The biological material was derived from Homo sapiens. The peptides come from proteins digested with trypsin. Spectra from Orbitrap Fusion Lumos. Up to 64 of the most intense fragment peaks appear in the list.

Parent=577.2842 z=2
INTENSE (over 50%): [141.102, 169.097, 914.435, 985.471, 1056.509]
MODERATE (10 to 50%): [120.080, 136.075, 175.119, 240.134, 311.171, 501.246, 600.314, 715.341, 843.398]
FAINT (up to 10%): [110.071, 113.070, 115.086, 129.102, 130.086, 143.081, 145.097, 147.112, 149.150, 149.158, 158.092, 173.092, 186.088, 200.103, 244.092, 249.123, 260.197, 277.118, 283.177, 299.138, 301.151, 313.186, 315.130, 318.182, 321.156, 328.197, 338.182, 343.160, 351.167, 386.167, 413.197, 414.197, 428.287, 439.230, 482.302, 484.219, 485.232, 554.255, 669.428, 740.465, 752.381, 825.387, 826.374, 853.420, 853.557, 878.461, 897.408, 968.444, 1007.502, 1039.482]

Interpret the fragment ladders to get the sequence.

Neutral precursor mass: 1152.554 Da, from m/z 577.2842 at charge 2+.

Stepping through the y ions from the C-terminus, beginning from water plus a proton (19.018):
y1 175.119: +156.101 = R
y2 338.182: +163.063 = Y
y3 501.246: +163.064 = Y
y4 600.314: +99.068 = V
y5 715.341: +115.027 = D
y6 843.398: +128.057 = Q
y7 914.435: +71.037 = A
y8 985.471: +71.036 = A
y9 1056.509: +71.038 = A
Last y -> MH+ (whole peptide): 97.05 = P

The b series goes from the N-terminus, and its starting value is a proton (1.007):
b2 169.097: +168.090 = maybe A + P; order not shown
b3 240.134: +71.037 = A
b4 311.171: +71.037 = A
b5 439.230: +128.059 = Q
b6 554.255: +115.025 = D

The spectrum is assigned to PAAAQDVYYR, calculated mass 1152.556 Da.

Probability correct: 0.99
Interpreted peaks:
115.086	int. AA-CO
136.075	imm. Y
141.102	a2
143.081	int. AA
158.092	y1-NH3
169.097	b2
175.119	y1
200.103	int. AQ
240.134	b3
244.092	int. QD
283.177	a4
311.171	b4
315.130	int. AQD
321.156	y2-NH3
338.182	y2
343.160	int. QDV
386.167	int. AAQD
413.197	y6-H2O++
414.197	int. AQDV
439.230	b5
484.219	y3-NH3
501.246	y3
554.255	b6
600.314	y4
715.341	y5
825.387	y6-H2O
826.374	y6-NH3
843.398	y6
897.408	y7-NH3
914.435	y7
968.444	y8-NH3
985.471	y8
1039.482	y9-NH3
1056.509	y9